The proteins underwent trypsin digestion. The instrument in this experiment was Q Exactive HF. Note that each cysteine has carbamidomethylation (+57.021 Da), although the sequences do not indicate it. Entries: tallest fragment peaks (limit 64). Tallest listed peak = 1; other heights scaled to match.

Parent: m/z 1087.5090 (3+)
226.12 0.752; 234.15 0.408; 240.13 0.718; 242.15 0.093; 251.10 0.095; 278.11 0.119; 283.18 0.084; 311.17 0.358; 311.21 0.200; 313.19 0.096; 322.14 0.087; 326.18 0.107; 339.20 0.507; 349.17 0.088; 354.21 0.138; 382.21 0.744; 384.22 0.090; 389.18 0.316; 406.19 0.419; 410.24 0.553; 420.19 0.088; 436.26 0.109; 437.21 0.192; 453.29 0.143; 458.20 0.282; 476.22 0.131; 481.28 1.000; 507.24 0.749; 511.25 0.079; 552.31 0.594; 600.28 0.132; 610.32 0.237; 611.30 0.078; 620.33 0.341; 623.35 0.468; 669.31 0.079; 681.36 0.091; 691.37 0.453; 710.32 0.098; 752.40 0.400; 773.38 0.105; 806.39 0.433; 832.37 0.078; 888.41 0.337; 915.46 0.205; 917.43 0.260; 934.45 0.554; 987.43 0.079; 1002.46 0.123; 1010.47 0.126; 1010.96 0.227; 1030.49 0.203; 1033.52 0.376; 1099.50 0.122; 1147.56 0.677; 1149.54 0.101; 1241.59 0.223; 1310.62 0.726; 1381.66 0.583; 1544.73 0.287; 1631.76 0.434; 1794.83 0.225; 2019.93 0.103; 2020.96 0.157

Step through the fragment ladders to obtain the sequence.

The neutral mass is 3259.505 Da for the 3+ precursor at m/z 1087.5090.

y series, C-terminal residue first, counted from water plus a proton (19.018):
y2 234.15: +215.13 = a gap that could be K + S
y3 349.17: +115.02 = D
y4 406.19: +57.02 = G
y5 507.24: +101.05 = T
y6 620.33: +113.09 = L/I
y7 691.37: +71.04 = A
y8 806.39: +115.02 = D
y9 934.45: +128.06 = Q
y10 1033.52: +99.07 = V
y11 1147.56: +114.04 = N
y12 1310.62: +163.06 = Y
y13 1381.66: +71.04 = A
y14 1544.73: +163.07 = Y
y15 1631.76: +87.03 = S
y16 1794.83: +163.07 = Y
y18 2019.93: +225.10 = a gap that could be P + Q
Remaining mass between the last y ion and MH+: 1240.58 = unidentified residues

b series | from N-terminus | start H+ (1.007):
b ion 240.13: +239.12 = unidentified residues
b ion 311.17: +71.04 = A
b ion 382.21: +71.04 = A
b ion 481.28: +99.07 = V
b ion 552.31: +71.03 = A
b ion 623.35: +71.04 = A
b ion 752.40: +129.05 = E
b ion 915.46: +163.06 = Y
b ion 1030.49: +115.03 = D
b ion 1241.59: +211.10 = a gap that could be N + P

So far the sequence reads [gap 239.12]AAVAAEYD[gap 211.10][gap 225.10]YSYAYNVQDALTGD[gap 215.13], with masses in place of the unread parts. Read L as L or I.

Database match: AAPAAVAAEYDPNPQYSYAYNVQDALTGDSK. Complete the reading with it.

239.12 Da is AAP, whose residues add up to 239.127.
211.10 Da is PN, whose residues add up to 211.096.
225.10 Da is PQ, whose residues add up to 225.111.
215.13 Da is SK, whose residues add up to 215.127.
The peptide's calculated mass is 3259.495 Da.

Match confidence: confident
Assigned peaks: 234.15 is y(2), 349.17 is y(3), 406.19 is y(4), 507.24 is y(5), 620.33 is y(6), 691.37 is y(7), 806.39 is y(8), 934.45 is y(9), 1033.52 is y(10), 1147.56 is y(11), 1310.62 is y(12), 1381.66 is y(13), 1544.73 is y(14), 1631.76 is y(15), 1794.83 is y(16), 2019.93 is y(18), 1010.47 is y(18) 2+, 240.13 is b(3), 311.17 is b(4), 382.21 is b(5), 481.28 is b(6), 552.31 is b(7), 623.35 is b(8), 752.40 is b(9), 915.46 is b(10), 1030.49 is b(11), 1241.59 is b(13), 917.43 is y(9)-NH3, 283.18 is a(4), 354.21 is a(5), 453.29 is a(6), 226.12 is internal PQ, 242.15 is internal AAV, 251.10 is internal YS, 278.11 is internal YN, 313.19 is internal AAVA, 322.14 is internal SYA, 339.20 is internal PAAV, 389.18 is internal PQY, 410.24 is internal PAAVA, 437.21 is internal PNPQ, 476.22 is internal PQYS, 600.28 is internal PNPQY, 710.32 is internal PQYSYA, 1010.96 is y(18) 2+ isotope